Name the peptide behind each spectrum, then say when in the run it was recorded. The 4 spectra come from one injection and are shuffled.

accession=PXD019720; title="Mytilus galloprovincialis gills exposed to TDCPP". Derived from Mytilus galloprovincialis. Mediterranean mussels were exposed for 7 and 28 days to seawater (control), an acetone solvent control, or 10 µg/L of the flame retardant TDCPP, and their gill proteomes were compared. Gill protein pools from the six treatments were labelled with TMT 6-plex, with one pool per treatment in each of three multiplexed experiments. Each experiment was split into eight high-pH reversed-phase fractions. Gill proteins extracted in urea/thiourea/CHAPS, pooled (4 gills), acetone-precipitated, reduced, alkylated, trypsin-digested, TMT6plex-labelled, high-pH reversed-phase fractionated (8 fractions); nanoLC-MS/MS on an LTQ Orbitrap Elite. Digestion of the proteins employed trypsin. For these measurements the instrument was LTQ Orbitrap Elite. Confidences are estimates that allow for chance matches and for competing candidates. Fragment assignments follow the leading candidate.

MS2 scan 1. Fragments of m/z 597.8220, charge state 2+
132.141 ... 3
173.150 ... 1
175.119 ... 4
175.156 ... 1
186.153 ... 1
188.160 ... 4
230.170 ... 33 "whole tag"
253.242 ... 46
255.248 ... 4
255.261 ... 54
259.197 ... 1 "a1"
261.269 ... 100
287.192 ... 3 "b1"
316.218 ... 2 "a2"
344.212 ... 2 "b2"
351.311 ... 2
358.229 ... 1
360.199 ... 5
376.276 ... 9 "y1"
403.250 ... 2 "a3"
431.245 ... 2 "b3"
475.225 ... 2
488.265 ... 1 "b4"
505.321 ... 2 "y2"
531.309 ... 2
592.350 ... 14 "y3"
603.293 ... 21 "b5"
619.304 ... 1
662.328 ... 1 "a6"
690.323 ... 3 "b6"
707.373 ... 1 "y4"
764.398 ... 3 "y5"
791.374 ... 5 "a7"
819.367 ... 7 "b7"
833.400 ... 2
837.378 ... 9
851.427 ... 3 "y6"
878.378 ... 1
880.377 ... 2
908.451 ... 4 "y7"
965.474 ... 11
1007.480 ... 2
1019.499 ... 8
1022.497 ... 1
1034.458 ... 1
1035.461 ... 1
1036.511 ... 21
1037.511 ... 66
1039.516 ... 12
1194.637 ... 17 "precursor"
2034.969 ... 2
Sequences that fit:
1) [TMT6plex]-GGSGDSQ[Deamidated]K[TMT6plex] 99%
RT: 26.8 min

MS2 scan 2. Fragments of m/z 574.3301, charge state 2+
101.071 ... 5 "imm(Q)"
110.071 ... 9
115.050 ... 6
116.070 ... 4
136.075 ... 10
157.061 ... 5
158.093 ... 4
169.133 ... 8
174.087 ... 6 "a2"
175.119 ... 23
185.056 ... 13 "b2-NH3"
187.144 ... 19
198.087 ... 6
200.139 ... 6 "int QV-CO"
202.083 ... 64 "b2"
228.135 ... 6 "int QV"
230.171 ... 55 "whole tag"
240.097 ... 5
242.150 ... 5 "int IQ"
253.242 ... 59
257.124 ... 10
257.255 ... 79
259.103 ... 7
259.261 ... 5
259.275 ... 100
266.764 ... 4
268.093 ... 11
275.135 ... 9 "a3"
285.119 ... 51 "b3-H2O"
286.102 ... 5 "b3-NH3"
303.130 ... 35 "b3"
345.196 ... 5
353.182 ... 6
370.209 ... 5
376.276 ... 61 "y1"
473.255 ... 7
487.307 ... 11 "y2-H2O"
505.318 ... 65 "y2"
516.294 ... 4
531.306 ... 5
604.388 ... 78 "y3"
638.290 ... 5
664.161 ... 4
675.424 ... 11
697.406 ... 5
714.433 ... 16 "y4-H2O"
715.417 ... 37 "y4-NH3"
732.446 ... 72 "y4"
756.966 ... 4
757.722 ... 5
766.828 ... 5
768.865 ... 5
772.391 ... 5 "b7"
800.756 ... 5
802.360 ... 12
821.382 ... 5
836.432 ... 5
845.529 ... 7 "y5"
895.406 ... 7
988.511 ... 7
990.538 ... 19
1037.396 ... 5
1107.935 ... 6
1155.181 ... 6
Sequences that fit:
1) SNTIQVEK[TMT6plex] 99%
RT: 57.5 min

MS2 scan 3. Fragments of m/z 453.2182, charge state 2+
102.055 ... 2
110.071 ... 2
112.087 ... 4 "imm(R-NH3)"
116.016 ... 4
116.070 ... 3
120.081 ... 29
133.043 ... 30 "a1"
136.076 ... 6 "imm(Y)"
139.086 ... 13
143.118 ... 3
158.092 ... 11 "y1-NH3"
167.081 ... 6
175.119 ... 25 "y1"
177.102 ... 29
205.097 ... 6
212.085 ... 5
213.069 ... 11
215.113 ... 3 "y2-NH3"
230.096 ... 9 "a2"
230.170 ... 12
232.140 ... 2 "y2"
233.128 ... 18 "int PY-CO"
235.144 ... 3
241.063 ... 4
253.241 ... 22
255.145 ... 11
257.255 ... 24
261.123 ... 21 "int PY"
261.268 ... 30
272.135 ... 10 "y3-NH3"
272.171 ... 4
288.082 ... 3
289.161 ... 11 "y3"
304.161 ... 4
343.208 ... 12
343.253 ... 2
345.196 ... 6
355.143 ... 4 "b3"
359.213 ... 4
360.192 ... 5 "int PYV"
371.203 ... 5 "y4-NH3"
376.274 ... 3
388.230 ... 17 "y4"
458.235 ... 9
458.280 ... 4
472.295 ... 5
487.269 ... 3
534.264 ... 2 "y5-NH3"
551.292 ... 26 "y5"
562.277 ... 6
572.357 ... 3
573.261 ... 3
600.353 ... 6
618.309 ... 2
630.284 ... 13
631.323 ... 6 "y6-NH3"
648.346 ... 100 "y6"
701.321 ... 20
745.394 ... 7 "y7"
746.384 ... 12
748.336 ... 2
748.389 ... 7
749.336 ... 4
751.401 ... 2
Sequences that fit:
1) C[Carbamidomethyl]PPYVGGR 99%
RT: 32.8 min

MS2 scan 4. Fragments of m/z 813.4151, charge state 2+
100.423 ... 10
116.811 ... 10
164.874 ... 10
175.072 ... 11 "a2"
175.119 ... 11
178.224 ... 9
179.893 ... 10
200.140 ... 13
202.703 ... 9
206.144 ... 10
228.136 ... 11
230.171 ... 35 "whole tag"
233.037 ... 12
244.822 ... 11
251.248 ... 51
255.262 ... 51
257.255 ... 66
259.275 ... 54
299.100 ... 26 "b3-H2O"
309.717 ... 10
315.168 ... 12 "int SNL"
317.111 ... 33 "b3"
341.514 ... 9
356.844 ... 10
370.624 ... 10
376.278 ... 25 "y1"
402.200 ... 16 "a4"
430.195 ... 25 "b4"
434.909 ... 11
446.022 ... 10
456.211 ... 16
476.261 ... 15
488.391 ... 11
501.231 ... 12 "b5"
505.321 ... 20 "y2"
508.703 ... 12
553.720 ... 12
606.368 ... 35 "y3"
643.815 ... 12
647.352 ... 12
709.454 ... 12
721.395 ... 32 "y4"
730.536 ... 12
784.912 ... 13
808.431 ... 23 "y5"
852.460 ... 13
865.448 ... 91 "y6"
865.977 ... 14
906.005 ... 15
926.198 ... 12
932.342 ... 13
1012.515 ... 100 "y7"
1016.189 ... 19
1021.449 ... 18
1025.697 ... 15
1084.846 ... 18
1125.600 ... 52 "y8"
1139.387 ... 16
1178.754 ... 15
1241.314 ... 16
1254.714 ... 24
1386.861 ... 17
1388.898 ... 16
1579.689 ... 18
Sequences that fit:
1) DSNLALFGSDTEK[TMT6plex] 99%
RT: 133.3 min